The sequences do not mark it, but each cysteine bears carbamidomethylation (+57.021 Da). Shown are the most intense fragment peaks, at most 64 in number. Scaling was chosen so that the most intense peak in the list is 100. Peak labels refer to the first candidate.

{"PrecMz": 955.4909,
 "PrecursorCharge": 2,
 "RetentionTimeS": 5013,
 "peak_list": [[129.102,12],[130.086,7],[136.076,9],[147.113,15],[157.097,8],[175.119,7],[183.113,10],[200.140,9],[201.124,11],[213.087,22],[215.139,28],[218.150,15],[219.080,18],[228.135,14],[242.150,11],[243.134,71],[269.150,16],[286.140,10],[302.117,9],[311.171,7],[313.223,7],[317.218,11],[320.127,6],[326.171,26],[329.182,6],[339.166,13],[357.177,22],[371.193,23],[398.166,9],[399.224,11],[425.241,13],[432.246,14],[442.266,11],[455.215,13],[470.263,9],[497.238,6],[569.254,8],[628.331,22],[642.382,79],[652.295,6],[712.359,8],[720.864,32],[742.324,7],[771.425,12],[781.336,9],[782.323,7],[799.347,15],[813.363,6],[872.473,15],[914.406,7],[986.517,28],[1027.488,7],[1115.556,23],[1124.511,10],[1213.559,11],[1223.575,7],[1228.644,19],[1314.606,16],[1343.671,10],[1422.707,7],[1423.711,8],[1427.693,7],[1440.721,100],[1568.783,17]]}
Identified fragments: y1 +K = 147.11, y2 +A = 218.15, y3 +V = 317.22, y4 +D = 432.25, y6 +PI = 642.38, y7 +E = 771.43, y8 +T = 872.47, y9 +N = 986.52, y10 +E = 1115.56, y11 +L = 1228.64, y12 +D = 1343.67, y13 +P = 1440.72, y13²⁺ = 720.86, y15 +GA = 1568.78, b2 +IE = 243.13, b4 +VG = 399.22, b5 +A = 470.26, y1-H2O = 129.10, y1-NH3 = 130.09, y2-H2O = 200.14, y2-NH3 = 201.12, y13-H2O = 1422.71, y13-NH3²⁺ = 712.36, a2 = 215.14, a5 = 442.27, internal VG = 157.10, internal PD = 213.09, internal VGA = 228.14, internal EVG = 286.14, internal PDL = 326.17, internal LEN-H2O = 339.17, internal LEN = 357.18, internal PIDV = 425.24, internal PDLE = 455.22, internal PDLEN = 569.25, y13-H2O iso1 = 1423.71
Leading candidate: IEVGAPDLENTEPIDVAK [99%]
Modifications: none
Molecular formula: C83H136N20O31
Calculated monoisotopic mass: 1908.9680 Da
Cleavages seen: 15 of 17
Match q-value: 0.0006
From protein: Anillin (Anln, Q8K298)
Position in protein: 76-93
Observed mass: 1908.967 Da
Order not fixed by the main ion series: I1-E2, P13-I14

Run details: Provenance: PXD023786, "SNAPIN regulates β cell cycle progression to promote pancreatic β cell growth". Sample origin: Mus musculus. The sample: strain: Min6; material: pancreatic beta cell line cells; treatment: anti-Flag pull-down; extract: Flag immunoprecipitation eluate. Protease used: trypsin. The instrument was Orbitrap Fusion Lumos, and the fragmentation method was HCD.